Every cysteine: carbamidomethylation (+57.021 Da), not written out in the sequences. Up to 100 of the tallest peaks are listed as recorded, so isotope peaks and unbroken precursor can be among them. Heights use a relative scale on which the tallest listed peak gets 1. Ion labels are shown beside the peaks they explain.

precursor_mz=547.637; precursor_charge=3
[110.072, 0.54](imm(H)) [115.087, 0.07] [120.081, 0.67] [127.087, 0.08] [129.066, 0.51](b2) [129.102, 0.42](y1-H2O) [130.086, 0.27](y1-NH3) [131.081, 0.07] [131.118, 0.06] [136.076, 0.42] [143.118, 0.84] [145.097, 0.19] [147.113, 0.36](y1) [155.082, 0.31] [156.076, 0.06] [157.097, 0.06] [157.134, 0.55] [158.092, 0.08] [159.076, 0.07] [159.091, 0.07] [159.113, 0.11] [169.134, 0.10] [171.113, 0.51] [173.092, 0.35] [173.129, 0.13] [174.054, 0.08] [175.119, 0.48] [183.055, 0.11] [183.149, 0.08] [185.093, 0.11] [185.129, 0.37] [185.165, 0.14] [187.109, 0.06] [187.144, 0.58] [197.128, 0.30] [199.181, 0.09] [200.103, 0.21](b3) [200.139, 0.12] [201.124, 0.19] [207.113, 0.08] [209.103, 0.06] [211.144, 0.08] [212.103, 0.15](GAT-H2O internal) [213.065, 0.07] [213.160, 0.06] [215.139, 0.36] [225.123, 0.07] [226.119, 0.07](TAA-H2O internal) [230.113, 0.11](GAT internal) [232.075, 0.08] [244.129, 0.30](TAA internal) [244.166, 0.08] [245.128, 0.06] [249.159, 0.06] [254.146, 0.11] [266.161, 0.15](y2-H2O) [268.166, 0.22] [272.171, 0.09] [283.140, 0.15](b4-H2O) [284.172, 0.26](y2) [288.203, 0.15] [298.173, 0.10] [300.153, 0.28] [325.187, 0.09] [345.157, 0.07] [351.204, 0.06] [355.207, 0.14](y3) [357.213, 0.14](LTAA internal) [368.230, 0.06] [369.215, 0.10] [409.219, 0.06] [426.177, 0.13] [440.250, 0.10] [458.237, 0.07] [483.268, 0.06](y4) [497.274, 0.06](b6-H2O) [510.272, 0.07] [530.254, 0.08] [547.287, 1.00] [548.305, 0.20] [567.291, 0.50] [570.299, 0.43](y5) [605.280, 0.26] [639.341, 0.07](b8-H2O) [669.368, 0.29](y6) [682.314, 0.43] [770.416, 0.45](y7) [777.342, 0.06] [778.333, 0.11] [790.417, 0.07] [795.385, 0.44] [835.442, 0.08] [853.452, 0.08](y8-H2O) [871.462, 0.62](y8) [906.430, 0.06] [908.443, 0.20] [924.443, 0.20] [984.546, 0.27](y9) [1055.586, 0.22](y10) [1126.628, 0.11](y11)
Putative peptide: AGATLTAALTTVSQAHK 0.99
Mods: none | Monoisotopic mass: 1639.8893 Da | Intensity explained: 31% | Observed mass: 1639.889 Da | Stretches of unproven order: A1-G2, T4-T6

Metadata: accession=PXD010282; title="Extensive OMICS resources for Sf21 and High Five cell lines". Organisms in this study: Spodoptera frugiperda and Trichoplusia ni. Conditions of this sample: strain: Sf21; material: cells; extract: tryptic peptides, high pH reversed-phase prefractionated; method: MaxQuant Andromeda peak list, HCD FTMS. Enzyme used for proteolysis: trypsin. Charge deconvolution was applied to those fragments whose charge was readable.